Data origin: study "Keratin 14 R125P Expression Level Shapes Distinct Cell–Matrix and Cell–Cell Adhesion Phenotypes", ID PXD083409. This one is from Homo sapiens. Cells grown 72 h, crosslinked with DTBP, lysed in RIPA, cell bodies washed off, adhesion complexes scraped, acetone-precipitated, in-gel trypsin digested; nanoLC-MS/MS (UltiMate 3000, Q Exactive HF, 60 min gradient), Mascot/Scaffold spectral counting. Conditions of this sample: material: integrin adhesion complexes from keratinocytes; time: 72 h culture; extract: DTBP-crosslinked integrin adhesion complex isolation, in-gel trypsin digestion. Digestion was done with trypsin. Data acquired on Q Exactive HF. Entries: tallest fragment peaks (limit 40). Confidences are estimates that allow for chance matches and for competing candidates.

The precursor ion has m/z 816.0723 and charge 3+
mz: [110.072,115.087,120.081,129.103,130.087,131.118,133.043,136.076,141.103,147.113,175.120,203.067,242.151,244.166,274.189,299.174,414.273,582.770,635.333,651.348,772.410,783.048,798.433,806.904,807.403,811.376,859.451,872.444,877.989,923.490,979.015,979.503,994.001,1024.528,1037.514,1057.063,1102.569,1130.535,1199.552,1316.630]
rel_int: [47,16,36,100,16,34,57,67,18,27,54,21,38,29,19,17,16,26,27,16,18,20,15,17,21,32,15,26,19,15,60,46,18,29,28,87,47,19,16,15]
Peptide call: VSDASDKTQQAERALGSAAADAQR
Conf.: 0.60
Precursor neutral mass: 2445.195 Da
Assigned peaks: 175.120 = y1; 783.048 = y23^3+; 872.444 = y17^2+; 994.001 = y19^2+; 1037.514 = y20^2+; 1130.535 = y22^2+